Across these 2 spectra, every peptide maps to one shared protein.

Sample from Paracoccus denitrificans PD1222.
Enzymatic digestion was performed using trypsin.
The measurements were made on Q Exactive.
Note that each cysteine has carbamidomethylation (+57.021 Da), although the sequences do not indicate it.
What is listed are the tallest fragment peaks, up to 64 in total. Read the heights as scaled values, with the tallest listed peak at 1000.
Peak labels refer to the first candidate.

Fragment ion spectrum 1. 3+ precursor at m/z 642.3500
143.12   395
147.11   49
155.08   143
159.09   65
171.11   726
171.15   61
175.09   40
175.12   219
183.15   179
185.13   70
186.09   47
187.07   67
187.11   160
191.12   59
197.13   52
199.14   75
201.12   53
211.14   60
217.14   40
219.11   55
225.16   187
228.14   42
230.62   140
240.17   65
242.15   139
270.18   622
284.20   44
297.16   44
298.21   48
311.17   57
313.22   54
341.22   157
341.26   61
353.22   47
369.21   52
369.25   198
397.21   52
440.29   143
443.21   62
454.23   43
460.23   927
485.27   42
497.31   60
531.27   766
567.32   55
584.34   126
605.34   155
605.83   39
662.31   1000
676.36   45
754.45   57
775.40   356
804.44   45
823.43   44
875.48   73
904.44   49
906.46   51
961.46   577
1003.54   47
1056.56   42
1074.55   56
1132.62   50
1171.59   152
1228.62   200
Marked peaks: [(175.12, "y1+ +R"), (460.23, "y4+ +PMG"), (230.62, "y4++"), (531.27, "y5+ +A"), (662.31, "y6+ +M"), (775.40, "y7+ +I"), (904.44, "y8+ +E"), (961.46, "y9+ +G"), (1074.55, "y10+ +I"), (1171.59, "y11+ +P"), (1228.62, "y12+ +G"), (171.11, "b2+ +AV"), (270.18, "b3+ +V"), (369.25, "b4+ +V"), (440.29, "b5+ +A"), (497.31, "b6+ +G"), (584.34, "b7+ +S"), (754.45, "b9+ +IG"), (443.21, "y4-NH3+"), (143.12, "a2+"), (341.26, "a4+"), (155.08, "internal GP"), (171.15, "internal VV-CO"), (183.15, "internal PI-CO"), (187.07, "internal GE"), (199.14, "internal VV"), (201.12, "internal SI"), (211.14, "internal PI"), (228.14, "internal VAG"), (298.21, "internal VVV"), (397.21, "internal PIGE")]
Candidates:
- AVVVAGSIGPIGEIMAPMGR, probability 99%

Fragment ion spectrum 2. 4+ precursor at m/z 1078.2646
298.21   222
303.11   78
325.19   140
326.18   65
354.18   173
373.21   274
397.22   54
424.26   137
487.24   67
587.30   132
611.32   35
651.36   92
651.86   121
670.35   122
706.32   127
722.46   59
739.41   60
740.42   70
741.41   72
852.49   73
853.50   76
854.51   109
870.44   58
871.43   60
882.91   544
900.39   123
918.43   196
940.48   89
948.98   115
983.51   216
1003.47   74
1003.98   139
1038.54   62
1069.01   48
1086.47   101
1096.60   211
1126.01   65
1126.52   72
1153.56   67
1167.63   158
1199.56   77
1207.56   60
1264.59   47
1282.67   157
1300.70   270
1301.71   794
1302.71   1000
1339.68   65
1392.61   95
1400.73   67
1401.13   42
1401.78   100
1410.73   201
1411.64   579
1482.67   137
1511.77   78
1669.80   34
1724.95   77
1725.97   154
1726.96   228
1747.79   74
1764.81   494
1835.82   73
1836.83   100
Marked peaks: [(373.21, "y3+ +PEK"), (611.32, "y5+ +TH"), (900.39, "y7+ +CE"), (1086.47, "y8+ +W"), (1199.56, "y9+ +L"), (1411.64, "y11+ +PD"), (706.32, "y11++"), (1482.67, "y12+ +A"), (1764.81, "y15+ +PGQ"), (882.91, "y15++"), (1835.82, "y16+ +A"), (918.43, "y16++"), (1003.47, "y18++ +GL"), (1069.01, "y19++ +M"), (1126.01, "y20++ +N"), (1207.56, "y21++ +Y"), (587.30, "b5+"), (870.44, "b7+ +PW"), (983.51, "b8+ +L"), (1096.60, "b9+ +L"), (1167.63, "b10+ +A"), (1282.67, "b11+ +D"), (1339.68, "b12+ +G"), (670.35, "b12++"), (1410.73, "b13+ +A"), (1511.77, "b14+ +T"), (948.98, "b18++"), (1747.79, "y15-NH3+"), (940.48, "b18-NH3++"), (298.21, "internal LLA"), (303.11, "internal NMG"), (354.18, "internal APGQ"), (397.22, "internal PWL"), (1003.98, "y18++ 13C"), (1836.83, "y16+ 13C")]
Candidates:
- MLGERPWLLADGATGTNLYNMGLAPGQAPDLWCETHPEK, probability 99%

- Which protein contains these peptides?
  Homocysteine S-methyltransferase (Pden_3952, A1B924).

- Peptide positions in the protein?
  MLGERPWLLADGATGTNLYNMGLAPGQAPDLWCETHPEK (8-46), AVVVAGSIGPIGEIMAPMGR (104-123).

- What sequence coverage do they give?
  That is 59 of 319 residues, so 18%.